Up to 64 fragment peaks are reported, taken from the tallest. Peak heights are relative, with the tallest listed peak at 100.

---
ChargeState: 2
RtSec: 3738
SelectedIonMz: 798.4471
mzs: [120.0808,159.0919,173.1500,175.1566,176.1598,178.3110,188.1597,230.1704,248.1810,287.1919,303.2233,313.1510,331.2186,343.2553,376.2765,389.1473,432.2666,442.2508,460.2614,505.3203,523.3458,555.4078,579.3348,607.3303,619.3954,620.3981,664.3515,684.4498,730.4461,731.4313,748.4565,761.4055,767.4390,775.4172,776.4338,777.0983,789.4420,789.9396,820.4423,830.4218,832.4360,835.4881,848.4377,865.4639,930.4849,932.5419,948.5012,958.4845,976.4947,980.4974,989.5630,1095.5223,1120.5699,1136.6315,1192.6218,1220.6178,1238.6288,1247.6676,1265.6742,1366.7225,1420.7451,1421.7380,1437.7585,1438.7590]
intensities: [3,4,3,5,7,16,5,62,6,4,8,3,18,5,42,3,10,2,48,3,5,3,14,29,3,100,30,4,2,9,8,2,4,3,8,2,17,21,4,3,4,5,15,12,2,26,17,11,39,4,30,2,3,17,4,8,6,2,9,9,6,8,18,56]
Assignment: [TMT6plex]-TEFGPSQPFK[TMT6plex] (confidence 0.99)
Chemical formula: C69[13C]8H116N14[15N]2O20
Calculated mass: 1594.8761 Da
Precursor mass error: +2.2 ppm
Bond coverage: 9 of 9
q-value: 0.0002
Precursor neutral mass: 1594.880 Da
Residues whose order the peaks leave open: none
Ion assignments: 120.0808: F immonium, 230.1704: whole tag, 303.2233: a1, 313.1510: internal-PSQ, 331.2186: b1, 376.2765: y1, 432.2666: a2, 442.2508: b2-H2O, 460.2614: b2, 523.3458: y2, 579.3348: a3, 607.3303: b3, 620.3981: y3, 664.3515: b4, 730.4461: y4-H2O, 731.4313: y4-NH3, 748.4565: y4, 761.4055: b5, 789.4420: prec-H2O^2, 789.9396: prec-NH3^2, 820.4423: a6, 830.4218: b6-H2O, 835.4881: y5, 848.4377: b6, 932.5419: y6, 948.5012: a7, 958.4845: b7-H2O, 976.4947: b7, 989.5630: y7, 1136.6315: y8, 1192.6218: a9, 1220.6178: b9, 1247.6676: y9-H2O, 1265.6742: y9

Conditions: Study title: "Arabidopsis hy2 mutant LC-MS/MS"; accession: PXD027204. The analysed material came from Arabidopsis thaliana. Experimental condition: strain: Col-4; material: seedlings; genotype: wild type; medium: half-strength Murashige and Skoog, 1% sucrose, agar; fraction: 5. Proteolytic enzyme: trypsin. Mass spectrometer: Orbitrap Fusion Lumos. Fragmentation method: HCD.